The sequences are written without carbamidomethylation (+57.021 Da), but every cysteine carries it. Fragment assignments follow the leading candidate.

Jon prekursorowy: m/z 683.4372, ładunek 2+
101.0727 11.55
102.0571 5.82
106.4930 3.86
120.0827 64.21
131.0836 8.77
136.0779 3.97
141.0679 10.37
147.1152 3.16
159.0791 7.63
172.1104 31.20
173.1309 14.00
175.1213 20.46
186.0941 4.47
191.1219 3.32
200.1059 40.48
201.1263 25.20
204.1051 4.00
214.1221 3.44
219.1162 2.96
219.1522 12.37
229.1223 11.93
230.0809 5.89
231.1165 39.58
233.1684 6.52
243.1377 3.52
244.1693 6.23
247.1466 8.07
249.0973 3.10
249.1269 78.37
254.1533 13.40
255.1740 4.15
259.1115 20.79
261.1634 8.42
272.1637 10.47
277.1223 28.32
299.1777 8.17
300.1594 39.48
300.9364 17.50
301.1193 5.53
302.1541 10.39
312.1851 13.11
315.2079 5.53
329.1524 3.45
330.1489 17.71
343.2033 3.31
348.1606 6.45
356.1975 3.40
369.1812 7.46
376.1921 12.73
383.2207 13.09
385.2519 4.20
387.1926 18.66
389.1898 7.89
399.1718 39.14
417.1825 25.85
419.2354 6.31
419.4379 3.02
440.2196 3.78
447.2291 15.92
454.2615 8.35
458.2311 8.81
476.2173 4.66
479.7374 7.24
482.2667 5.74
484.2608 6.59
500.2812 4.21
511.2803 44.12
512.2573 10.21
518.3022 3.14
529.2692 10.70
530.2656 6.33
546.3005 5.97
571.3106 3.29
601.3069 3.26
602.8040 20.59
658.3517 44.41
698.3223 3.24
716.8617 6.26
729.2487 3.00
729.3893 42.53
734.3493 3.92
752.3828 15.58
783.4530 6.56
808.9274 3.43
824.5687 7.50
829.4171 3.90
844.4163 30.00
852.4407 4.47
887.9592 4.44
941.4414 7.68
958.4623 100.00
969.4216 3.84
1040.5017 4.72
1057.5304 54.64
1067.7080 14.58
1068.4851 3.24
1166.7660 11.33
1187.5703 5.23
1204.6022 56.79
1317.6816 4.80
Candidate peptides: no reliable match

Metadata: Recorded for this sample: material: bacterial cells; medium: meat simulation medium; time: exponential growth phase. The protein sample was treated with trypsin for digestion. Instrument used: Q Exactive HF-X. Fragmentation used: HCD.